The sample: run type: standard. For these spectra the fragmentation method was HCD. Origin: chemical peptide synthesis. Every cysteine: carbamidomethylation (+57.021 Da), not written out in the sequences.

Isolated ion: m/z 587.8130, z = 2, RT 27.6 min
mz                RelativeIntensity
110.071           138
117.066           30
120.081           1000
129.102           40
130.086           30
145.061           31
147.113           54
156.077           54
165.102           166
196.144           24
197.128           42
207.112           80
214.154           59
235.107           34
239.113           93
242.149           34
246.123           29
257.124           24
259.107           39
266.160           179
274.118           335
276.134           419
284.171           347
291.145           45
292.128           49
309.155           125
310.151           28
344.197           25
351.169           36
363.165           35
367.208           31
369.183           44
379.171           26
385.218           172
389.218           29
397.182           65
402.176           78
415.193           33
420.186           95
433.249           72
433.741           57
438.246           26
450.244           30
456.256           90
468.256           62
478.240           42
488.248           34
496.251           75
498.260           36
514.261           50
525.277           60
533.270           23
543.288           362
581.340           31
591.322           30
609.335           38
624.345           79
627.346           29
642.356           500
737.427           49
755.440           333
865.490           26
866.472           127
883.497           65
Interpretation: GSFQIVSATHK
P(correct): 99%
Modifications: none
Formula: C52H83N15O16
Theoretical neutral mass: 1173.6142 Da
Precursor mass error: -2.4 ppm
Matched intensity: 82%
Bond coverage: 9 of 10
Order taken from the database: G1-S2
Annotation: 110.071 = imm(H), 117.066 = a2, 120.081 = imm(F), 129.102 = y1-18, 130.086 = y1-17, 145.061 = b2, 147.113 = y1, 207.112 = internal SF-28, 214.154 = internal QI-28, 235.107 = internal SF, 239.113 = internal TH, 242.149 = internal QI, 266.160 = y2-18, 274.118 = b3-18, 276.134 = internal FQ, 284.171 = y2, 292.128 = b3, 310.151 = internal ATH, 363.165 = internal SFQ, 367.208 = y3-18, 385.218 = y3, 389.218 = internal FQI, 397.182 = internal SATH, 402.176 = b4-18, 420.186 = b4, 433.249 = y8-18^2, 433.741 = y8-17^2, 438.246 = y4-18, 456.256 = y4, 525.277 = y5-18, 533.270 = b5, 543.288 = y5, 624.345 = y6-18, 642.356 = y6, 737.427 = y7-18, 755.440 = y7, 865.490 = y8-18, 866.472 = y8-17, 883.497 = y8